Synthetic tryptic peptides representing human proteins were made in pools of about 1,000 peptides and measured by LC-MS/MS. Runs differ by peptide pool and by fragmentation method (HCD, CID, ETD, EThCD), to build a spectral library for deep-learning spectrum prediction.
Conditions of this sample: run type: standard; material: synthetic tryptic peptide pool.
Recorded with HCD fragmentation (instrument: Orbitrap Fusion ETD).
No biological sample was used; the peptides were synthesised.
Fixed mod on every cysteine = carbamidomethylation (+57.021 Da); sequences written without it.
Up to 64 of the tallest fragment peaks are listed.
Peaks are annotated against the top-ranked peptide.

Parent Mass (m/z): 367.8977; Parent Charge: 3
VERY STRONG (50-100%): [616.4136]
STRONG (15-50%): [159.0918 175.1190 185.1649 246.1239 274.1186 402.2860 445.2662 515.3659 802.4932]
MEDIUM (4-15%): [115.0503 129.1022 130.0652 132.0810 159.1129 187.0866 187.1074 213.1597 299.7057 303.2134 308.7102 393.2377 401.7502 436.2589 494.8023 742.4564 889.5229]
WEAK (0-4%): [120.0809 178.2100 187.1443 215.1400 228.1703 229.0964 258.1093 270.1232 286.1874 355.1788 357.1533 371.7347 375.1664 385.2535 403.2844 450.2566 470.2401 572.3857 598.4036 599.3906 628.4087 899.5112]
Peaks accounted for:
ion	m/z
imm W	159.0918
VS-CO internal	159.1129
y_1	175.1190
a_2	185.1649
VS internal	187.1074
TL-CO internal	187.1443
b_2	213.1597
TL internal	215.1400
VK internal	228.1703
SW-CO internal	246.1239
SW internal	274.1186
y_2-NH3	286.1874
y_5-H2O²⁺	299.7057
y_2	303.2134
y_5²⁺	308.7102
SWT-H2O internal	357.1533
SWT internal	375.1664
y_3-NH3	385.2535
y_6-NH3²⁺	393.2377
y_6²⁺	401.7502
y_3	402.2860
y_3 iso1	403.2844
y_7-H2O²⁺	436.2589
y_7²⁺	445.2662
y_8²⁺	494.8023
y_4	515.3659
y_5-H2O	598.4036
y_5-NH3	599.3906
y_5	616.4136
y_6	802.4932
y_7	889.5229
Ranked matches:
1. IVSWTLVKR: 0.99
Precursor error: +0.6 ppm
Neutral mass: 1100.671 Da
Residues the ladder does not order: none